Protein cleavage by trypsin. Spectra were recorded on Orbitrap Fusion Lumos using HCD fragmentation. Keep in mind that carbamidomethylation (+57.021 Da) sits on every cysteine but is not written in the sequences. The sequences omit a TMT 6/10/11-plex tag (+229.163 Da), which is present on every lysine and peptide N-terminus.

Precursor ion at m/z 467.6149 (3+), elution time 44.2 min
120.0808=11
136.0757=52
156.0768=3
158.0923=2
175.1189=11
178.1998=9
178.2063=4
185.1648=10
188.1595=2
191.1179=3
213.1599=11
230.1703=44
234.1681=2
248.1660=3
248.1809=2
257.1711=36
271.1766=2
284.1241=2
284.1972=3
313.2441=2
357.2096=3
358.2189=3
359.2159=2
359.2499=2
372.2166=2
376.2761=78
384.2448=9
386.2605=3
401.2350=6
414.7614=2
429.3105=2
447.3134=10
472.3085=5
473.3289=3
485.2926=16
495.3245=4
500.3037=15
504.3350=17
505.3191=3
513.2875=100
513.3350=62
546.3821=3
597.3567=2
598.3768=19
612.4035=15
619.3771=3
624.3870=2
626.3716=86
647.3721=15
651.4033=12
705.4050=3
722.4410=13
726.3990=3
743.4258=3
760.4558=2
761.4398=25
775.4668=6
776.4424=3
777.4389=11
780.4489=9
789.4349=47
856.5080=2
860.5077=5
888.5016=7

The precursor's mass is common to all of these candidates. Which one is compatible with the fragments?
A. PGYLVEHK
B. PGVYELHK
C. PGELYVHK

C (PGELYVHK). Matched b and y ions: 6 for A, 6 for B and 10 for C.

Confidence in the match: almost certain, 99%
Assignments: 136.0757 = Imm-Y | 230.1703 = intact tag | 257.1711 = y2++ | 359.2499 = y1-NH3 | 376.2761 = y1 | 384.2448 = b2 | 485.2926 = a3 | 495.3245 = y2-H2O | 513.2875 = b3 | 513.3350 = y2 | 598.3768 = a4 | 612.4035 = y3 | 626.3716 = b4 | 761.4398 = a5 | 775.4668 = y4 | 789.4349 = b5 | 860.5077 = a6 | 888.5016 = b6